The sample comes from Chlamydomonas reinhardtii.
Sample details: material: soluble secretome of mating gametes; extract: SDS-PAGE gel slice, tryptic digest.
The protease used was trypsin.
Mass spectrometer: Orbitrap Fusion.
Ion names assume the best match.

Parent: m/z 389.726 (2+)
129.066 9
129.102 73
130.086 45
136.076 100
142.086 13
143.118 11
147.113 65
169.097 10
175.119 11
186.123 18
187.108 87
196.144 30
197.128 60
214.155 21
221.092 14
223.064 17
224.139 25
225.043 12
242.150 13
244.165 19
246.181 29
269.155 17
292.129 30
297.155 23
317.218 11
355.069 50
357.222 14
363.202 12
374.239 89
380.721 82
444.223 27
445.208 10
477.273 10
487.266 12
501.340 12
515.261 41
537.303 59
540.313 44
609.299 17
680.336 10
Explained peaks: 129.066 [int(GA)] | 129.102 [y1-H2O] | 130.086 [y1-NH3] | 136.076 [immonium Y] | 147.113 [y1] | 214.155 [a2] | 221.092 [int(YG)] | 224.139 [b2-H2O] | 242.150 [b2] | 246.181 [y2] | 269.155 [y5(2+)] | 292.129 [int(YGA)] | 317.218 [y3] | 374.239 [y4] | 380.721 [precursor-H2O(2+)] | 444.223 [b4-H2O] | 445.208 [b4-NH3] | 515.261 [b5-H2O] | 537.303 [y5]
Candidate sequences: {"QLYGAVK": "99%"}
Mods: none; Elemental formula: C36H59N9O10; Monoisotopic mass: 777.4385 Da; Bonds covered: 5 of 6; Protein: ATP phosphoribosyltransferase (CHLRE_09g410650v5, A0A2K3DFM2); Location: 373-379; Residues the ladder does not order: Q1-L2